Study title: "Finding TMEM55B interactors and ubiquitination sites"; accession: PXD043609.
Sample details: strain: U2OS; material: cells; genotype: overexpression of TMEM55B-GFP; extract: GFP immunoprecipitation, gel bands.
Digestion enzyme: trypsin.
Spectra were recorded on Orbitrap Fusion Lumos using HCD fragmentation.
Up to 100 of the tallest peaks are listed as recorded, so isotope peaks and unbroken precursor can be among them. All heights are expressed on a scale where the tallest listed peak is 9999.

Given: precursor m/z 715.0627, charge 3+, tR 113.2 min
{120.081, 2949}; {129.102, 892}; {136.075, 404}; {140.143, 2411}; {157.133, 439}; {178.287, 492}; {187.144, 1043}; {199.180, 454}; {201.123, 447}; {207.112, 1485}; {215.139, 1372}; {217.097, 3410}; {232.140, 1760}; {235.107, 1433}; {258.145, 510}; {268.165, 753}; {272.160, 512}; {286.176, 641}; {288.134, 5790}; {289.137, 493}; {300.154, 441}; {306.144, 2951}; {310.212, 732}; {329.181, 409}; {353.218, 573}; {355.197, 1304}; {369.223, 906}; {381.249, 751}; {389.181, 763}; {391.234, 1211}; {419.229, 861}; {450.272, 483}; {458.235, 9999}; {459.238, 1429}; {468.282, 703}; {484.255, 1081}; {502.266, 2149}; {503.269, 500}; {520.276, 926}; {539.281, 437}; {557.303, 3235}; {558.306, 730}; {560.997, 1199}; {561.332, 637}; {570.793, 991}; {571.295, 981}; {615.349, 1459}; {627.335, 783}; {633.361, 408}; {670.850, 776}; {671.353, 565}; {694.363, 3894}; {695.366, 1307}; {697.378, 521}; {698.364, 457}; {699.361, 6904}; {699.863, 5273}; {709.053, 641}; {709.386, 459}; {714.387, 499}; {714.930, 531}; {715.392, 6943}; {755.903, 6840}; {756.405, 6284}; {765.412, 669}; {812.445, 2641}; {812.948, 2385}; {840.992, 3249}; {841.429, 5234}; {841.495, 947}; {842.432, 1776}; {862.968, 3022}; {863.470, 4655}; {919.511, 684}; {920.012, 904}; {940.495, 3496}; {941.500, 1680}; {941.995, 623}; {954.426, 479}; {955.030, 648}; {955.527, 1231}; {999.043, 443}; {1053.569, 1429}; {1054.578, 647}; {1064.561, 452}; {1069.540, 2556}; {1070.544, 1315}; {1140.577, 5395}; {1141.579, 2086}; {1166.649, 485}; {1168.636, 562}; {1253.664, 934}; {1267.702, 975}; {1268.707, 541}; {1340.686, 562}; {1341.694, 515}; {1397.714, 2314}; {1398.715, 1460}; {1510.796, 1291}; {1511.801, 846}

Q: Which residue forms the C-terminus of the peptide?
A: R, arginine.

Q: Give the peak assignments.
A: {"120.081": "Imm-F", "187.144": "internal LT-28", "201.123": "internal SI", "207.112": "a2", "215.139": "internal LT", "217.097": "b2-18", "232.140": "y2", "235.107": "b2", "258.145": "internal LGS", "268.165": "internal ALT-18", "272.160": "internal SAL", "286.176": "internal ALT", "288.134": "b3-18", "289.137": "b3-18+i", "300.154": "internal AEV", "306.144": "b3", "329.181": "internal GSIA", "391.234": "a4", "419.229": "b4", "458.235": "y4", "459.238": "y4+i", "502.266": "b5-18", "503.269": "b5-18+i", "520.276": "b5", "557.303": "y5", "558.306": "y5+i", "570.793": "y10(2+)", "571.295": "y10(2+)+i", "615.349": "b6-18", "627.335": "y11(2+)", "633.361": "b6", "670.850": "y12(2+)", "671.353": "y12(2+)+i", "694.363": "y6", "695.366": "y6+i", "699.361": "y13(2+)", "699.863": "y13(2+)+i", "709.053": "precursor-18(3+)", "709.386": "precursor-18(3+)+i", "755.903": "y14(2+)", "756.405": "y14(2+)+i", "812.445": "y15(2+)", "812.948": "y15(2+)+i", "841.429": "y7", "842.432": "y7+i", "862.968": "y16(2+)", "863.470": "y16(2+)+i", "919.511": "y17(2+)", "920.012": "y17(2+)+i", "940.495": "y8", "941.500": "y8+i", "955.030": "y18(2+)", "955.527": "y18(2+)+i", "1069.540": "y9", "1070.544": "y9+i", "1140.577": "y10", "1141.579": "y10+i", "1253.664": "y11", "1340.686": "y12", "1341.694": "y12+i", "1397.714": "y13", "1398.715": "y13+i", "1510.796": "y14", "1511.801": "y14+i"}

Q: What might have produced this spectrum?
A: FSALTILGSIAEVFHVPEGR [90%]

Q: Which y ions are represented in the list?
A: y2, y4, y5, y6, y7, y8, y9, y10, y11, y12, y13, y14, y15, y16, y17 and y18.

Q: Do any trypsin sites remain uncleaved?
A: None present.

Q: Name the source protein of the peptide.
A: tRNA (32-2'-O)-methyltransferase regulator THADA (THADA, Q6YHU6), residues 753 to 772.